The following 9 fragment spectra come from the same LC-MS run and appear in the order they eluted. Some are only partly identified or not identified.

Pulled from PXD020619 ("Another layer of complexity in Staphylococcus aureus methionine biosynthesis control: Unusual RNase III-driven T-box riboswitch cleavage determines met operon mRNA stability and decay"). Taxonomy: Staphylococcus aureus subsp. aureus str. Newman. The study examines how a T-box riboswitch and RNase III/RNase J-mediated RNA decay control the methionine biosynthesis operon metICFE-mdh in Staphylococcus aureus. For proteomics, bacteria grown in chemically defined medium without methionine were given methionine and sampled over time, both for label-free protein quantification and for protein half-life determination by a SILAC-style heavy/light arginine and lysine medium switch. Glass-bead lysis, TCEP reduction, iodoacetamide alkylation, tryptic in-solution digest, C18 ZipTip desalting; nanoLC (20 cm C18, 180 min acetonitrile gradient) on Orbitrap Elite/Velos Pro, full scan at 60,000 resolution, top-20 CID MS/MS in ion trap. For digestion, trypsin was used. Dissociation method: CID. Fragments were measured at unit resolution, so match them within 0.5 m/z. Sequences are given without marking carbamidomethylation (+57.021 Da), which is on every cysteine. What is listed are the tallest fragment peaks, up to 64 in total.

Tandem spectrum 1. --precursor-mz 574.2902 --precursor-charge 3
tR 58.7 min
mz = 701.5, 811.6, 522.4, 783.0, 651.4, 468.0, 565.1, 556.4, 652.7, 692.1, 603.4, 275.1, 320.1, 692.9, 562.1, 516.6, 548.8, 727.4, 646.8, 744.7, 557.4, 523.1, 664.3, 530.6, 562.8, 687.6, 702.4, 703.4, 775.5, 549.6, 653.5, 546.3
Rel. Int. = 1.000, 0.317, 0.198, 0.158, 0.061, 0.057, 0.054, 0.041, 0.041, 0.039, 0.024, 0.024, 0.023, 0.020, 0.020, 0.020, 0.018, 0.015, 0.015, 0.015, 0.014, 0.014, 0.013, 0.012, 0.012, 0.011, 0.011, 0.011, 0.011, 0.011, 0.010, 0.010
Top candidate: VGYPVAMENGAEEVKK
Estimated confidence: fairly confident, 90%
Competing matches: none
Mass error: -0.8 ppm
Organism: Staphylococcus aureus
Stretches of unproven order: A6-V14
Labelled peaks:
701.5	y13^2
811.6	y15^2
522.4	y14^3
783.0	y14^2
468.0	y13^3
652.7	y12^2
603.4	y11^2
275.1	y2
320.1	b3

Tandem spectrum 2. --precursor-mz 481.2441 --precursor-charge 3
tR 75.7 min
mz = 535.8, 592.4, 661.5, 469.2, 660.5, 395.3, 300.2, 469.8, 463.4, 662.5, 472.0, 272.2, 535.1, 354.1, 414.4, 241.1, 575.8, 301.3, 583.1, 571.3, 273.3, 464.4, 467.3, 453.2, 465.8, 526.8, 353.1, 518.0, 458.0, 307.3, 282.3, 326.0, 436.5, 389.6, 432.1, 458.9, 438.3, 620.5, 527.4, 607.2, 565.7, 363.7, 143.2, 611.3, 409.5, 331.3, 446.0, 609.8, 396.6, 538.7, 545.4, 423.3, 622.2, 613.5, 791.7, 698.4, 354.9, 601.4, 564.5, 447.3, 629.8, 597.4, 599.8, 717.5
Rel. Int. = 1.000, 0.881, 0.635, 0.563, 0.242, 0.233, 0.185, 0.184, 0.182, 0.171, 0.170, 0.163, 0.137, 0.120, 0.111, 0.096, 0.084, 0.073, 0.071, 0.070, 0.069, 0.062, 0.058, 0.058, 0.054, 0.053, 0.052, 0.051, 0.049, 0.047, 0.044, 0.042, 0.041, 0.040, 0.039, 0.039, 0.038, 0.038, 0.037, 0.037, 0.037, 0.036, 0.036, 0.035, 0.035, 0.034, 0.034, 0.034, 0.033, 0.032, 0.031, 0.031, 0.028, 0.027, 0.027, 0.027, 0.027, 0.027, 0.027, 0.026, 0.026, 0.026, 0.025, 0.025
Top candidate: EELDQTLTDLHK
Estimated confidence: fairly confident, 90%
Competing matches: none
Mass error: +0.6 ppm
Organism: Staphylococcus aureus
Stretches of unproven order: D4-Q5, T6-L7, T8-K12
Labelled peaks:
535.8	y9^2
592.4	y10^2
469.2	b4-H2O or y8-H2O^2
395.3	y10^3
354.1	b3-H2O
414.4	y7^2
241.1	b2-H2O
613.5	y5

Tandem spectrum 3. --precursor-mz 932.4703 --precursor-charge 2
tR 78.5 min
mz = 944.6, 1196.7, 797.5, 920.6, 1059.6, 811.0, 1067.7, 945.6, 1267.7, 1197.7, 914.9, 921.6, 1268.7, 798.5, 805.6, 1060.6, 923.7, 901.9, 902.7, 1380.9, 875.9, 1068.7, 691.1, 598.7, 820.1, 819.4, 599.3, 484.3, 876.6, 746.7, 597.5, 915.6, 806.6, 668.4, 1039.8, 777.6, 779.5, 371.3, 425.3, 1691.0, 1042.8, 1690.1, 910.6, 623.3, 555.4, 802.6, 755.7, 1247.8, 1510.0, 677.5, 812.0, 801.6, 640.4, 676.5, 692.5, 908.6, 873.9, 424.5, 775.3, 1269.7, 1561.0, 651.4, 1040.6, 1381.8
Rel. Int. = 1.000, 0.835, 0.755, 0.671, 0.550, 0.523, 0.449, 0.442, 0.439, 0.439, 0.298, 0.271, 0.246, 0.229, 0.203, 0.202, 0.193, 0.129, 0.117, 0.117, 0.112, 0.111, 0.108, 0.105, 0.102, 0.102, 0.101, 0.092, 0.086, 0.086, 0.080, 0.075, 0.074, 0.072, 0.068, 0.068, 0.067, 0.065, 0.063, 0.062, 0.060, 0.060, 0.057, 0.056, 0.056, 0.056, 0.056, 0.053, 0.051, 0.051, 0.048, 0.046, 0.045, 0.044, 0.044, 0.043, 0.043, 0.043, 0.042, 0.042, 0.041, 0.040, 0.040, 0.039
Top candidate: LIQELAHDFPTGTHER
Estimated confidence: confident, 99%
Competing matches: none
Mass error: -0.8 ppm
Organism: Staphylococcus aureus
Stretches of unproven order: P10-T11, G12-H14
Labelled peaks:
944.6	y8
1196.7	y10
797.5	y7
920.6	b8
1059.6	y9
1067.7	b9
945.6	y8 13C
1267.7	y11
1197.7	y10 13C
921.6	b8 13C
1268.7	y11 13C
798.5	y7 13C
805.6	b7
1060.6	y9 13C
923.7	precursor-H2O^2
1380.9	y12
875.9	y15^2
1068.7	b9 13C
691.1	y12^2
819.4	y14^2
599.3	y5
484.3	b4
746.7	y13-H2O^2
597.5	b5
806.6	b7 13C
668.4	b6
777.6	a7
779.5	y7-H2O
1691.0	b15 13C
1690.1	b15
755.7	y13^2
1247.8	b11-H2O
1510.0	y13
640.4	a6
1561.0	b14
651.4	b6-NH3
1381.8	y12 13C

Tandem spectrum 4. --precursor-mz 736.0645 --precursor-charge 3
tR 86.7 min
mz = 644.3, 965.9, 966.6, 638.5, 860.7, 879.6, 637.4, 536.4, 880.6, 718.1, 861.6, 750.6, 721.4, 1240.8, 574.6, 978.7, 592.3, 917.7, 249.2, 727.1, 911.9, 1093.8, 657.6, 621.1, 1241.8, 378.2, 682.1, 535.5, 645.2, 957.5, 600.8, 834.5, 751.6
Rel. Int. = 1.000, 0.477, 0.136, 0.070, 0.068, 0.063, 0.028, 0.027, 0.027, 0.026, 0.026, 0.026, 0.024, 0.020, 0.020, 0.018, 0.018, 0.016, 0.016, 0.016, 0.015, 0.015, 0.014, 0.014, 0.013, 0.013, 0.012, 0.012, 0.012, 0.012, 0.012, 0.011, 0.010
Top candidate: YIPLTEKDKQEMLQTIGAK
Estimated confidence: tentative, 60%
Competing matches: none of these (tentative, 40%)
Labelled peaks:
644.3	y17^3
965.9	y17^2
860.7	y15^2

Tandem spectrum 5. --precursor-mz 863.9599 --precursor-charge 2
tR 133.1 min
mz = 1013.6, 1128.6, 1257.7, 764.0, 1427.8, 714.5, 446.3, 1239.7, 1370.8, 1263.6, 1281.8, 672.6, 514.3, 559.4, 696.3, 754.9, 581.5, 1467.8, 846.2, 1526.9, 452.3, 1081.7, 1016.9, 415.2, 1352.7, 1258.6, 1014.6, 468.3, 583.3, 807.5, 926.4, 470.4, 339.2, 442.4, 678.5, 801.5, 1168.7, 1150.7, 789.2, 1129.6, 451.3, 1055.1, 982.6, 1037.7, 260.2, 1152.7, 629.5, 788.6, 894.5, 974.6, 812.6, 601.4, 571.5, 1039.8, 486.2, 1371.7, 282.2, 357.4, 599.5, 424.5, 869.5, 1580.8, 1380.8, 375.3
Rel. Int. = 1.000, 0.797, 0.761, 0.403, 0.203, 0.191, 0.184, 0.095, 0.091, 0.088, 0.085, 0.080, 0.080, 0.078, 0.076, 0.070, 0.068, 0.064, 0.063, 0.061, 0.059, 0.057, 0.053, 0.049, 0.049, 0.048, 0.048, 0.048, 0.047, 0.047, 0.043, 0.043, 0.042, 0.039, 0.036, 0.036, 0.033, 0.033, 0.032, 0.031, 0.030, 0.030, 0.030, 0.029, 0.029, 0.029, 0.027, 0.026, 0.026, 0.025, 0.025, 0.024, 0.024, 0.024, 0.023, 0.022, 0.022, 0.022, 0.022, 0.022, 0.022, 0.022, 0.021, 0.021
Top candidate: LSVGLEDPDELIADIK
Estimated confidence: confident, 99%
Competing matches: none
Mass error: +0.9 ppm
Organism: Staphylococcus aureus
Stretches of unproven order: P8-D9
Labelled peaks:
1013.6	y9
1128.6	y10
1257.7	y11
764.0	y14^2
1427.8	y13
714.5	b7
446.3	y4
1239.7	y11-H2O
1370.8	y12
1263.6	b12-H2O
1281.8	b12
672.6	y6
559.4	y5
581.5	b6-H2O
1467.8	b14
1526.9	y14
452.3	b5-H2O
1258.6	y11 13C
1014.6	y9 13C
807.5	y15^2
926.4	b9
470.4	b5
339.2	b4-H2O
442.4	a5
801.5	y7
1168.7	b11
1150.7	b11-H2O
1129.6	y10 13C
1037.7	b10-H2O
260.2	y2
629.5	y11^2
571.5	a6
1371.7	y12 13C
282.2	b3-H2O
599.5	b6
1580.8	b15
375.3	y3

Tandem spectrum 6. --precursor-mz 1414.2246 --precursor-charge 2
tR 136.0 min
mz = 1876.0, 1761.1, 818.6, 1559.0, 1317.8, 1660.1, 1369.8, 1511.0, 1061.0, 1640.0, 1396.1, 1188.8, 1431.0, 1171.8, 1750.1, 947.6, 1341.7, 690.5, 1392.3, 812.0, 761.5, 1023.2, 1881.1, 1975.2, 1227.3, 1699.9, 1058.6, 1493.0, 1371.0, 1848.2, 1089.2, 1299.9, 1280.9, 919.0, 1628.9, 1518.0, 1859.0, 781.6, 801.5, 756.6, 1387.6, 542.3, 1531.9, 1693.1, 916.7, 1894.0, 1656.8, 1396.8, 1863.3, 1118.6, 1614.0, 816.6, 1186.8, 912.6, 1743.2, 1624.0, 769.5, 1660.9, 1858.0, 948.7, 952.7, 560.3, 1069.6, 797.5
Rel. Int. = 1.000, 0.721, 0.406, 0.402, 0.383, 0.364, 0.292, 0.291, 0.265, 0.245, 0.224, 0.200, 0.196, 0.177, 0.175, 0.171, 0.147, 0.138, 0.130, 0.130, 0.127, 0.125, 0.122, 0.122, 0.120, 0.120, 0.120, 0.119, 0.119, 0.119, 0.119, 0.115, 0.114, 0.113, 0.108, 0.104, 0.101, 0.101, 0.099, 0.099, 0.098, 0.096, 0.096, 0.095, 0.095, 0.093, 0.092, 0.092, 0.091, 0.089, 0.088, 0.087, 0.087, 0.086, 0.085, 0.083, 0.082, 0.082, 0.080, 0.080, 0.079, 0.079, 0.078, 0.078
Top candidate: FNIEFTTVDTTKLEQIEGAIQSNTK
Estimated confidence: confident, 99%
Competing matches: none
Mass error: +2.1 ppm
Organism: Staphylococcus aureus
Stretches of unproven order: F1-I3, E4-F5, Q15-I16, I20-K25
Labelled peaks:
1876.0	y17
1761.1	y16
818.6	y8
1559.0	y14
1317.8	y12
1660.1	y15
1511.0	b13
1640.0	b14
1188.8	y11
1431.0	y13
1171.8	y11-NH3
1750.1	b15-H2O
947.6	y9
690.5	y6
761.5	y7
1881.1	b16
1975.2	y18
1227.3	y22^2
1493.0	b13-H2O
1089.2	y20^2
801.5	y8-NH3
1660.9	y15 13C
948.7	y9 13C
952.7	b8
560.3	y5-NH3
1069.6	b19^2

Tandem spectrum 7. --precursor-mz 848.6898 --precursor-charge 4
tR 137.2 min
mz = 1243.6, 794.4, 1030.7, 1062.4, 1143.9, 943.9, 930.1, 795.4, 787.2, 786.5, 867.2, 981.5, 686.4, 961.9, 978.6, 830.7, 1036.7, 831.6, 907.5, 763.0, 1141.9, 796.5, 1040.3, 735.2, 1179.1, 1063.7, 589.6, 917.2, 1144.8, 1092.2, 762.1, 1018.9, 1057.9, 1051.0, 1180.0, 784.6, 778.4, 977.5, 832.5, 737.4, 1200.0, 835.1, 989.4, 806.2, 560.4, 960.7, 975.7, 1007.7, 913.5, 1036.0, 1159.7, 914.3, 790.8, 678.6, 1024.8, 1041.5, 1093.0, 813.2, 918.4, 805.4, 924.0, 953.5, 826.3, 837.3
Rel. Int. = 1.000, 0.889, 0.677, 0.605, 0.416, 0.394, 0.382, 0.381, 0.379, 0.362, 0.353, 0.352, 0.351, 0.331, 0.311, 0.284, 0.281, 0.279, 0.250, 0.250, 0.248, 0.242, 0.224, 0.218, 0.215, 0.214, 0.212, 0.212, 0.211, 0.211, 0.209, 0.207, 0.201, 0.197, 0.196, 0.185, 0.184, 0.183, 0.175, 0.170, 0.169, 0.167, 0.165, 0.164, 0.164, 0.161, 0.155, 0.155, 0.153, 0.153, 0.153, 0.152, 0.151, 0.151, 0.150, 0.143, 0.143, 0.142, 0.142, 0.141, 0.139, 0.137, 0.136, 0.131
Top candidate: GFVFLDVGANADAKPEHLLQYAQLGDIYAQK
Estimated confidence: confident, 99%
Competing matches: none
Mass error: +1.5 ppm
Organism: Staphylococcus aureus
Stretches of unproven order: G1-F4, D6-V7, G8-Q20, D26-I27, Y28-K31
Labelled peaks:
794.4	y7
1062.4	b20^2
1143.9	b21^2
943.9	y26^3
795.4	y7 13C
786.5	b22^3
981.5	y27^3
961.9	b27^3
907.5	y8
1179.1	b22^2
778.4	b7
737.4	y6

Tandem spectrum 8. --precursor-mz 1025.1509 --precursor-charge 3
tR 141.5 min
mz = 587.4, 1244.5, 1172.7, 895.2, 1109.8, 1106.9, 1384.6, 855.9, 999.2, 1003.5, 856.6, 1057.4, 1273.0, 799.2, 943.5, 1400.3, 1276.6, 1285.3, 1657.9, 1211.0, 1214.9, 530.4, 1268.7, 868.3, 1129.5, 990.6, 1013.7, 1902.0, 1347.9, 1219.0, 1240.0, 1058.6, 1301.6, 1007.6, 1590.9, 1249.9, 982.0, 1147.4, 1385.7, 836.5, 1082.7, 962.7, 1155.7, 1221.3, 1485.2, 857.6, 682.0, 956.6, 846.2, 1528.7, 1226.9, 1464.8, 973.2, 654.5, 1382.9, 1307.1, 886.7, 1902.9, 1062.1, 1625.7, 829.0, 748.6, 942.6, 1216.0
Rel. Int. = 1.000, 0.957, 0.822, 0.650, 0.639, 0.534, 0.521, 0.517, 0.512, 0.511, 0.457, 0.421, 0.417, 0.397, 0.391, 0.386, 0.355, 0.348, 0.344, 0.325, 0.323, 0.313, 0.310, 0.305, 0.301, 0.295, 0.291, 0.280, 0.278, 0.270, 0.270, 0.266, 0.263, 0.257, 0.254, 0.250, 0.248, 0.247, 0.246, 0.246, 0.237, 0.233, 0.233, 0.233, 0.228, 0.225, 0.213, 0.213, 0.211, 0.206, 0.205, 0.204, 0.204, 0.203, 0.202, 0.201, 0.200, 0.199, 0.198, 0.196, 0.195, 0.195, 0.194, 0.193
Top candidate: QYDVINETEEYYQIIDNSGLVGGYYK
Estimated confidence: fairly confident, 90%
Competing matches: none
Mass error: +2.2 ppm
Organism: Staphylococcus aureus
Stretches of unproven order: Q1-E7, T8-E10, Y12-I14, L20-V21, G23-K26
Labelled peaks:
587.4	y5
1244.5	b21^2
1172.7	y11
895.2	b14^2
1109.8	b18^2
1106.9	y19^2
1384.6	b11
856.6	y8
1057.4	y10
1273.0	b22^2
799.2	y7
943.5	y9
530.4	y4
1902.0	b15
1058.6	y10 13C
1385.7	b11 13C
836.5	y15-H2O^2
1155.7	y11-NH3
1221.3	b10
857.6	y8 13C
1382.9	b24^2 or y24-H2O^2
1902.9	b15 13C
942.6	b15-H2O^2

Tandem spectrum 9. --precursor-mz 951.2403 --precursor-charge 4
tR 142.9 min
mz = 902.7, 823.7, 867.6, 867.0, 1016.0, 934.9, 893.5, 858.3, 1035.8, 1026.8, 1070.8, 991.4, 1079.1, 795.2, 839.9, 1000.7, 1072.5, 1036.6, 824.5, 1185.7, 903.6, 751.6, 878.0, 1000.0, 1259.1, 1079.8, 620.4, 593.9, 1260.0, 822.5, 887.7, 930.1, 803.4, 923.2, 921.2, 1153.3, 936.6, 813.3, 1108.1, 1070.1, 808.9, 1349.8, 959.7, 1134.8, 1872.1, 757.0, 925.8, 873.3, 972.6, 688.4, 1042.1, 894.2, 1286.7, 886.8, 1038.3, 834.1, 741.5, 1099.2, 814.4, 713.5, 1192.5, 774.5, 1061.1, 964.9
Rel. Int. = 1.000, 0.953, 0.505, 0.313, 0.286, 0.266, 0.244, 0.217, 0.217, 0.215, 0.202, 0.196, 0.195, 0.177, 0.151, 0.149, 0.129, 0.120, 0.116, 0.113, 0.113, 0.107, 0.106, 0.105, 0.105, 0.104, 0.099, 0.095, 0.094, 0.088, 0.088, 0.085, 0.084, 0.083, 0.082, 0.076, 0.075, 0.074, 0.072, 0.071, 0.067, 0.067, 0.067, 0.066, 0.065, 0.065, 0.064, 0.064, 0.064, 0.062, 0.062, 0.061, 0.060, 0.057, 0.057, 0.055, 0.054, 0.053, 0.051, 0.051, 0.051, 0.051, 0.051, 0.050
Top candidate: KGAYTVYGSEETPEFLLLASGSEVSLAVEAAKDLEK
Estimated confidence: fairly confident, 90%
Competing matches: none
Mass error: +1.9 ppm
Organism: Staphylococcus aureus
Stretches of unproven order: K1-V6, Y7-E11, P13-E14, E23-E29, A30-K36
Labelled peaks:
902.7	y18^2
823.7	y16^2
867.0	y17^2
1016.0	y20^2
893.5	y18-H2O^2
1035.8	b19^2
1026.8	b19-H2O^2
991.4	b18-NH3^2 or b18-H2O^2
1079.1	b20^2
795.2	y15^2
839.9	y24^3
1072.5	y21^2
1185.7	b11
751.6	y14^2
1000.0	b18^2
1259.1	y24^2
620.4	b6
822.5	b8-H2O
1070.1	b20-H2O^2
757.0	b14^2
873.3	y25^3
1286.7	b12
774.5	y7